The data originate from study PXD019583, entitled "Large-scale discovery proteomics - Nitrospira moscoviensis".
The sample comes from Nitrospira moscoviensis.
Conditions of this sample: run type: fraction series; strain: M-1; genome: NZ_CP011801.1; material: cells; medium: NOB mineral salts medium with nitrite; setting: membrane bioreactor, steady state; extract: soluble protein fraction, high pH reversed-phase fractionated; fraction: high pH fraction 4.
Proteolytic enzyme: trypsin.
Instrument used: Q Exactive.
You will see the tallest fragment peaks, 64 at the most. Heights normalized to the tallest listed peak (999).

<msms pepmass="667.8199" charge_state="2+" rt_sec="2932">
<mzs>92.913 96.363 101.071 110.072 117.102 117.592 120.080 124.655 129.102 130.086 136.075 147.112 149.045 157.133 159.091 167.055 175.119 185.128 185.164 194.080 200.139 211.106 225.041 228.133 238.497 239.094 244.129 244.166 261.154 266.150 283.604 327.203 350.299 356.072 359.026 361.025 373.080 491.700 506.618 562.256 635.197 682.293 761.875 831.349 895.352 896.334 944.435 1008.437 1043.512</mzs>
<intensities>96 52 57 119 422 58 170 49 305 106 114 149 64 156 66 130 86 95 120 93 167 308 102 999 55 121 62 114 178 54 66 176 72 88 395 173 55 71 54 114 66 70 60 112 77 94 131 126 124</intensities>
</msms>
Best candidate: VQVIDAM(ox)WDNK, near certain, 99%
Mods: oxidation on M7
Chemical formula: C58H91N15O19S
Calculated mass: 1333.6336 Da
Matched intensity: 44%
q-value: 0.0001
Source protein: YokE-like PH domain-containing protein (NITMOv2_0928, A0A0K2G9U2)
Location: 102-112
Organism: Nitrospira moscoviensis
Order not fixed by the main ion series: V1-Q2, D5-M7, W8-D9
Fragment assignments: 147.112 y1, 261.154 y2, 562.256 y4, 895.352 y7, 1008.437 y8, 228.133 b2, 327.203 b3, 129.102 y1-H2O, 130.086 y1-NH3, 244.129 y2-NH3, 1043.512 y9-CH4SO, 211.106 b2-NH3, 200.139 a2, 101.071 imm. Q, 159.091 imm. W